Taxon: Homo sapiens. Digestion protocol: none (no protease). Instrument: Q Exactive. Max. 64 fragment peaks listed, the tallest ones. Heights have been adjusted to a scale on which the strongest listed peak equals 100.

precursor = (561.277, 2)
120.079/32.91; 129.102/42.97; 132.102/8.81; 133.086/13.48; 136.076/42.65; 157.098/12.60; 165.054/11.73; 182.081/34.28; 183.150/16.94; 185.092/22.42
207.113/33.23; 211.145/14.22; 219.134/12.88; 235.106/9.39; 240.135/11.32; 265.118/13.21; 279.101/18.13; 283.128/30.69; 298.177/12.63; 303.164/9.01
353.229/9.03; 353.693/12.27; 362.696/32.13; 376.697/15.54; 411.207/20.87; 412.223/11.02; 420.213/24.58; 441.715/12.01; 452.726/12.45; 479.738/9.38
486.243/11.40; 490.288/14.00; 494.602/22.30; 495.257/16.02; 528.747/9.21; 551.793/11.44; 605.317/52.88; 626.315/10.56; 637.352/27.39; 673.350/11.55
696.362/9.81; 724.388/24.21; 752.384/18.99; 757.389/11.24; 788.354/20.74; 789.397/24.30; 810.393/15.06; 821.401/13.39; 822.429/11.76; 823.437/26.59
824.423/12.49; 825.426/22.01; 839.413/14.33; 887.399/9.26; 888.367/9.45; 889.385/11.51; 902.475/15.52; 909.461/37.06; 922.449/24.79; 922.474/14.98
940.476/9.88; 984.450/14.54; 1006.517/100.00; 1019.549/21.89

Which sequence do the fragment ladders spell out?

Neutral precursor mass: 1120.539 Da, from m/z 561.277 at charge 2+.

y-ion series, C-terminus onward, starting at 19.018 (water plus a proton):
y1 182.081: +163.063 = Y
y2 283.128: +101.047 = T
y? 810.393: +527.265 = residues not identified by this step
y? 909.461: +99.068 = V
y? 1006.517: +97.056 = P
MH+ - last y ion: 115.03 = D

In the b series, reading runs from the N-terminus and begins at a proton (1.007):
b? 605.317: +604.310 = residues not identified by this step
b? 752.384: +147.067 = F
b? 839.413: +87.029 = S
b? 940.476: +101.063 = T
Remainder from the last b ion to MH+ minus water: 163.06 = Y

Between the cleavages of b 605.317 and y 810.393, by the precursor mass: 293.16 = perhaps H + R (order unknown)

Sequence with mass gaps: DPV[gap 293.16]FSTY.

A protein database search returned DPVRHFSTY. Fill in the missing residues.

293.16 = RH (calculated 293.160)
Peptide mass: 1120.530 Da (calculated).

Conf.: 99%
Assignments: y1 182.081, y2 283.128, y6 810.393, y7 909.461, y8 1006.517, b5 605.317, b5++ 303.164, b6 752.384, b6++ 376.697, b7 839.413, b7++ 420.213, b8 940.476, y2-H2O 265.118, b7-H2O 821.401, b7-H2O++ 411.207, b8-H2O 922.449, a2 185.092, a6 724.388, PVR internal 353.229, PVRH internal 490.288, immonium F 120.079, immonium Y 136.076